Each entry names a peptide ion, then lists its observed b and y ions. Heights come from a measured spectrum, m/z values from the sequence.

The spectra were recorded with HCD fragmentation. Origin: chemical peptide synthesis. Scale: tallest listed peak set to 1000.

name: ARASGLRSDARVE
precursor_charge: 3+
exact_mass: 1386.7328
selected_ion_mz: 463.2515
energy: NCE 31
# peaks
    443.24,"286" "b(5)"
    457.74,"1000" "b(9)^2+"
    474.27,"714" "y(4)"
    501.77,"143" "y(9)^2+"
    545.29,"143" "y(10)^2+"
    580.80,"714" "y(11)^2+"
    676.33,"286" "y(6)"

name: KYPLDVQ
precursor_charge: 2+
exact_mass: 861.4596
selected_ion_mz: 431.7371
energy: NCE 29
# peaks
    147.08,"1000" "y(1)"
    246.14,"130" "y(2)"
    292.17,"120" "b(2)"
    309.17,"20" "b(5)^2+"
    361.17,"20" "y(3)"
    389.22,"30" "b(3)"
    474.26,"10" "y(4)"
    502.30,"70" "b(4)"
    571.31,"120" "y(5)"
    617.33,"400" "b(5)"
    716.40,"160" "b(6)"

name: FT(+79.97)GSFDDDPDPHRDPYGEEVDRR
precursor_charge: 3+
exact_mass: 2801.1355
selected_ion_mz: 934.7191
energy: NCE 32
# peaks
    166.11,"70" "y(2)^2+"
    175.12,"210" "y(1)"
    331.22,"250" "y(2)"
    337.68,"20" "y(5)^2+"
    560.77,"870" "y(9)^2+"
    618.29,"30" "y(10)^2+"
    764.87,"20" "y(12)^2+"
    813.39,"1000" "y(13)^2+"
    919.43,"580" "y(15)^2+"
    976.95,"70" "y(16)^2+"
    1034.46,"50" "y(17)^2+"
    1120.54,"90" "y(9)"

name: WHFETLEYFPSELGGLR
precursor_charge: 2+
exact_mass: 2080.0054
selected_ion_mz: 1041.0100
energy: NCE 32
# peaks
    175.12,"70" "y(1)"
    324.15,"1000" "b(2)"
    345.22,"10" "y(3)"
    402.25,"40" "y(4)"
    471.21,"320" "b(3)"
    515.33,"90" "y(5)"
    600.26,"100" "b(4)"
    701.30,"50" "b(5)"
    731.40,"20" "y(7)"
    814.39,"60" "b(6)"
    828.46,"390" "y(8)"
    943.43,"70" "b(7)"
    947.97,"100" "y(16)^2+"
    975.53,"230" "y(9)"
    1106.49,"50" "b(8)"
    1138.59,"270" "y(10)"
    1253.56,"40" "b(9)"
    1267.63,"260" "y(11)"
    1380.72,"150" "y(12)"
    1481.76,"180" "y(13)"
    1610.81,"170" "y(14)"
    1757.87,"300" "y(15)"

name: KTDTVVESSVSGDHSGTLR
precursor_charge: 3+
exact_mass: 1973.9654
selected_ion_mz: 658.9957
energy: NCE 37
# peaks
    173.09,"66" "b(3)^2+"
    175.12,"374" "y(1)"
    230.15,"77" "b(2)"
    288.20,"66" "y(2)"
    335.69,"165" "y(6)^2+"
    345.18,"121" "b(3)"
    393.20,"66" "y(7)^2+"
    421.71,"55" "y(8)^2+"
    446.27,"198" "y(4)"
    465.23,"330" "y(9)^2+"
    514.76,"88" "y(10)^2+"
    533.30,"505" "y(5)"
    545.29,"209" "b(5)"
    558.28,"55" "y(11)^2+"
    601.79,"121" "y(12)^2+"
    644.36,"165" "b(6)"
    666.31,"121" "y(13)^2+"
    670.36,"648" "y(6)"
    715.85,"110" "y(14)^2+"
    765.38,"66" "y(15)^2+"
    773.40,"110" "b(7)"
    785.39,"110" "y(7)"
    842.41,"527" "y(8)"
    860.44,"66" "b(8)"
    929.44,"1000" "y(9)"
    947.47,"143" "b(9)"
    1028.51,"264" "y(10)"
    1115.54,"231" "y(11)"
    1202.58,"428" "y(12)"
    1331.62,"275" "y(13)"
    1430.69,"176" "y(14)"

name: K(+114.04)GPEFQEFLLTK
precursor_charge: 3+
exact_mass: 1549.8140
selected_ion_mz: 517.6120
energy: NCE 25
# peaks
    147.11,"120" "y(1)"
    248.16,"250" "y(2)"
    263.63,"60" "b(4)^2+"
    300.17,"110" "b(2)"
    311.20,"70" "y(5)^2+"
    337.17,"130" "b(5)^2+"
    361.24,"240" "y(3)"
    401.20,"160" "b(6)^2+"
    439.75,"100" "y(7)^2+"
    465.72,"120" "b(7)^2+"
    474.33,"240" "y(4)"
    513.29,"50" "y(8)^2+"
    526.26,"730" "b(4)"
    539.25,"60" "b(8)^2+"
    595.80,"40" "b(9)^2+"
    621.40,"650" "y(5)"
    626.33,"40" "y(10)^2+"
    673.33,"470" "b(5)"
    750.44,"1000" "y(6)"
    801.39,"180" "b(6)"
    878.50,"900" "y(7)"
    930.43,"90" "b(7)"
    1025.57,"40" "y(8)"
    1077.50,"40" "b(8)"

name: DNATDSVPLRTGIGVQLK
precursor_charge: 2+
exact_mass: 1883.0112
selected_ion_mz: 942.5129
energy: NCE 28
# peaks
    147.11,"160" "y(1)"
    230.08,"160" "b(2)"
    260.20,"260" "y(2)"
    301.11,"120" "b(3)"
    388.26,"150" "y(3)"
    402.16,"60" "b(4)"
    487.32,"40" "y(4)"
    517.19,"60" "b(5)"
    544.35,"150" "y(5)"
    591.37,"150" "y(11)^2+"
    604.22,"70" "b(6)"
    684.42,"730" "y(13)^2+"
    699.35,"50" "b(14)^2+"
    703.29,"110" "b(7)"
    792.46,"140" "y(15)^2+"
    827.98,"60" "y(16)^2+"
    869.46,"140" "b(17)^2+"
    885.00,"670" "y(17)^2+"
    1069.53,"50" "b(10)"
    1181.74,"1000" "y(11)"
    1340.68,"150" "b(13)"
    1496.77,"160" "b(15)"

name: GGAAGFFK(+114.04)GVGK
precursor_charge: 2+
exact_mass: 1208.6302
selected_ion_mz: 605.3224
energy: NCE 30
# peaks
    115.05,"60" "b(2)"
    147.11,"130" "y(1)"
    186.09,"530" "b(3)"
    204.13,"370" "y(2)"
    257.12,"170" "b(4)"
    303.20,"50" "y(3)"
    314.15,"90" "b(5)"
    360.22,"320" "y(4)"
    375.22,"20" "y(6)^2+"
    448.75,"100" "y(7)^2+"
    461.21,"70" "b(6)"
    477.26,"110" "y(8)^2+"
    512.78,"300" "y(9)^2+"
    576.81,"80" "y(11)^2+"
    602.36,"260" "y(5)"
    608.28,"20" "b(7)"
    749.43,"520" "y(6)"
    850.42,"80" "b(8)"
    896.50,"340" "y(7)"
    907.44,"20" "b(9)"
    953.52,"1000" "y(8)"
    1006.51,"110" "b(10)"
    1024.56,"220" "y(9)"
    1063.53,"30" "b(11)"

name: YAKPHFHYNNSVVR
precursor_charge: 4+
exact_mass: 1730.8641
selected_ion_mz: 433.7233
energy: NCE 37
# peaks
    175.12,"970" "y(1)"
    274.19,"1000" "y(2)"
    330.17,"20" "y(8)^3+"
    363.20,"40" "b(3)"
    373.26,"440" "y(3)"
    386.85,"30" "b(9)^3+"
    441.22,"90" "b(7)^2+"
    460.29,"280" "y(4)"
    522.76,"30" "b(8)^2+"
    574.33,"90" "y(5)"
    579.78,"50" "b(9)^2+"
    597.31,"30" "b(5)"
    636.80,"40" "b(10)^2+"
    685.34,"30" "y(11)^2+"
    688.37,"60" "y(6)"
    744.38,"50" "b(6)"
    851.44,"60" "y(7)"
    881.44,"30" "b(7)"
    988.50,"60" "y(8)"
    1135.56,"40" "y(9)"

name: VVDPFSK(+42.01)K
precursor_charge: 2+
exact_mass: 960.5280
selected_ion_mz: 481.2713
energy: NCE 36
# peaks
    147.11,"50" "y(1)"
    199.14,"290" "b(2)"
    314.17,"80" "b(3)"
    317.22,"290" "y(2)"
    324.69,"230" "y(5)^2+"
    382.20,"10" "y(6)^2+"
    404.25,"480" "y(3)"
    551.32,"270" "y(4)"
    648.37,"1000" "y(5)"
    763.40,"290" "y(6)"
    862.47,"60" "y(7)"

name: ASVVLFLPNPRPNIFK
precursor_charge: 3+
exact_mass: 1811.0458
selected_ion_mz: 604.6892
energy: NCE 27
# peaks
    147.11,"40" "y(1)"
    159.08,"40" "b(2)"
    258.14,"160" "b(3)"
    261.16,"110" "y(4)^2+"
    294.18,"40" "y(2)"
    357.21,"160" "b(4)"
    470.30,"50" "b(5)"
    541.81,"620" "y(9)^2+"
    598.35,"300" "y(10)^2+"
    618.36,"20" "y(5)"
    671.89,"840" "y(11)^2+"
    728.43,"1000" "y(12)^2+"
    777.96,"600" "y(13)^2+"
    827.50,"80" "b(8)"
    871.51,"50" "y(7)"
    985.56,"20" "y(8)"
    1082.61,"220" "y(9)"
    1195.69,"10" "y(10)"

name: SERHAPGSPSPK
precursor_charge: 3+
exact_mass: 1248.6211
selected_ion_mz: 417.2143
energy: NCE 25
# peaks
    244.17,"120" "y(2)"
    255.62,"220" "b(4)^2+"
    291.14,"380" "b(5)^2+"
    335.18,"1000" "y(7)^2+"
    339.67,"100" "b(6)^2+"
    370.70,"60" "y(8)^2+"
    373.18,"40" "b(3)"
    411.70,"50" "b(8)^2+"
    428.25,"100" "y(4)"
    503.74,"170" "b(10)^2+"
    510.24,"320" "b(4)"
    515.28,"40" "y(5)"
    572.30,"190" "y(6)"
    581.28,"460" "b(5)"
    669.36,"570" "y(7)"

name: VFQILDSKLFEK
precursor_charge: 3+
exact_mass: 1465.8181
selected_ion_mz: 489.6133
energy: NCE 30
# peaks
    147.11,"316" "y(1)"
    247.14,"368" "b(2)"
    375.20,"158" "b(3)"
    376.22,"421" "y(6)^2+"
    423.22,"211" "y(3)"
    433.73,"123" "y(7)^2+"
    490.28,"509" "y(8)^2+"
    536.31,"298" "y(4)"
    546.82,"509" "y(9)^2+"
    610.85,"386" "y(10)^2+"
    664.40,"123" "y(5)"
    684.38,"614" "y(11)^2+"
    716.40,"35" "b(6)"
    751.43,"404" "y(6)"
    866.46,"719" "y(7)"
    979.55,"1000" "y(8)"
    1092.63,"474" "y(9)"

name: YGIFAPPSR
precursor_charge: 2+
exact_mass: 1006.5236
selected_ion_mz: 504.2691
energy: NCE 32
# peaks
    175.12,"40" "y(1)"
    221.09,"230" "b(2)"
    228.63,"120" "y(4)^2+"
    334.18,"140" "b(3)"
    359.20,"60" "y(3)"
    456.26,"910" "y(4)"
    527.29,"550" "y(5)"
    674.36,"1000" "y(6)"
    787.45,"70" "y(7)"
    844.47,"200" "y(8)"